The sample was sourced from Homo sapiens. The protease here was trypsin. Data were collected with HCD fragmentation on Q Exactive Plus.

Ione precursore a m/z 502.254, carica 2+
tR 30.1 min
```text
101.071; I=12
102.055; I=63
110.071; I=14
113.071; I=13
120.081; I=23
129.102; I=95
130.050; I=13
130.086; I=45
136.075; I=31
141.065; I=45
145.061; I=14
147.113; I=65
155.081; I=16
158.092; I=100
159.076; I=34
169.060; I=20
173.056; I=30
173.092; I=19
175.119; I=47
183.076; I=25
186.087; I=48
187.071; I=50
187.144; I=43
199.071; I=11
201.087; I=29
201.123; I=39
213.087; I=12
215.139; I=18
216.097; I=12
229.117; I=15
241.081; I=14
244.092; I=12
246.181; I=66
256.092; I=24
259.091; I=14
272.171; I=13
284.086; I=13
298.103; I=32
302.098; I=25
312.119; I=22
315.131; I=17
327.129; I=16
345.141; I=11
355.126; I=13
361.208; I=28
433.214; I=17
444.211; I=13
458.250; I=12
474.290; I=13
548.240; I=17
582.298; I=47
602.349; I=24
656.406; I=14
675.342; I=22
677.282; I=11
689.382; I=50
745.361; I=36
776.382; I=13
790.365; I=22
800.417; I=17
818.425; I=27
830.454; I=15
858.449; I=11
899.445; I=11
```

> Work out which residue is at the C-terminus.
K = lysine.

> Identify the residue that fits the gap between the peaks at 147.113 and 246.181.
Delta = 99.068; match: valine (V) (residue mass 99.068).

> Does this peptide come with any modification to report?
No, nothing to report.

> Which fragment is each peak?
147.11: y1 +K
246.18: y2 +V
361.21: y3 +D
474.29: y4 +I
602.35: y6 +GA
689.38: y7 +S
818.43: y8 +E
186.09: b2 +NA
315.13: b3 +E
129.10: y1-H2O
130.09: y1-NH3
800.42: y8-H2O
169.06: b2-NH3
298.10: b3-NH3
158.09: a2
216.10: internal SGA
345.14: internal AESG
102.06: imm(E)

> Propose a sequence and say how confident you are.
1. NAESGAIDVK (0.90)

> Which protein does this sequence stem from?
Guanine nucleotide exchange factor C9orf72 (C9orf72, Q96LT7), residues 74 to 83.

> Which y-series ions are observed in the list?
y1, y2, y3, y4, y6, y7 and y8.

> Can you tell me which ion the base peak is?
The m/z 158.092 peak is a2, meaning the first 2 residues (NA), charge 1+, minus CO.